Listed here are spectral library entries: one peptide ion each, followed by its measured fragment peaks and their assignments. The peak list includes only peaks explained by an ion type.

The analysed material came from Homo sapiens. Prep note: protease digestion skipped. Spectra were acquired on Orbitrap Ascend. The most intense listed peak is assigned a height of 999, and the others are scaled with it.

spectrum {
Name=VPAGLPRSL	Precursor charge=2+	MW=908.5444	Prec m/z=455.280
# mass;Abundance;Ion
132.1020;166;y1
169.1337;70;a2
197.1287;121;b2
339.2032;34;internal PAGL
472.2873;173;y4
642.3949;339;y6
713.4310;519;y7
810.4854;999;y8
}
Confidence: 0.99

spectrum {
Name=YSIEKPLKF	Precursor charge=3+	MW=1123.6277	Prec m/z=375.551
# mass;Abundance;Ion
120.0808;372;imm. F
136.0758;999;imm. Y
166.0864;87;y1
223.1083;99;a2
251.1040;53;b2
252.6630;59;y4(2+)
294.1815;133;y2
339.2393;203;internal KPL
481.2891;72;y8(2+)
504.3182;196;y4
632.4142;84;y5
743.4454;105;y6-18
761.4574;205;y6
}
Confidence: 0.99

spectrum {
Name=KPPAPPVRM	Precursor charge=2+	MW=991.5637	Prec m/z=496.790
# mass;Abundance;Ion
226.1548;64;b2
599.3339;229;y5
670.3694;39;y6
767.4235;605;y7
864.4799;999;y8
992.5750;894;parent
}
Confidence: 0.99

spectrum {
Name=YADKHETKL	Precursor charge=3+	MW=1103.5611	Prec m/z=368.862
# mass;Abundance;Ion
110.0714;69;imm. H
132.1020;69;y1
136.0758;999;imm. Y
207.1131;140;a2
260.1976;56;y2
361.2444;45;y3
435.7368;92;y7(2+)
462.2521;37;y8-18(2+)
472.2772;45;y4-18
490.2879;43;y4
627.3456;136;y5
755.4401;132;y6
941.5046;360;y8
}
Confidence: 0.99

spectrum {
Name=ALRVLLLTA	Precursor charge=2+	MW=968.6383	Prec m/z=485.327
# mass;Abundance;Ion
173.0923;39;y2-18
187.1441;36;internal LT-28
191.1029;339;y2
199.1809;41;internal LL-28
215.1395;44;internal LT
227.1760;23;internal LL
286.1766;65;y3-18
341.2300;28;b3
399.2597;18;y4-18
440.2988;18;b4
525.3883;31;a5
553.3826;167;b5
638.4713;162;a6
666.4667;736;b6
751.5556;254;a7
767.5157;153;y7-18
779.5508;999;b7
862.5838;35;b8-18
880.5983;195;b8
}
Confidence: 0.99

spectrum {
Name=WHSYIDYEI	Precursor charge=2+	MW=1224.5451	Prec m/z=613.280
# mass;Abundance;Ion
132.1021;218;y1
136.0758;806;imm. Y
243.1345;325;y2-18
251.1038;89;internal SY
265.1191;163;internal YE-28
293.1145;179;internal YE
324.1458;418;b2
574.2430;121;b4
687.3257;237;b5
802.3498;999;b6
947.4041;137;b7-18
965.4172;960;b7
1066.4662;171;a8
1076.4479;147;b8-18
1094.4611;878;b8
}
Confidence: 0.98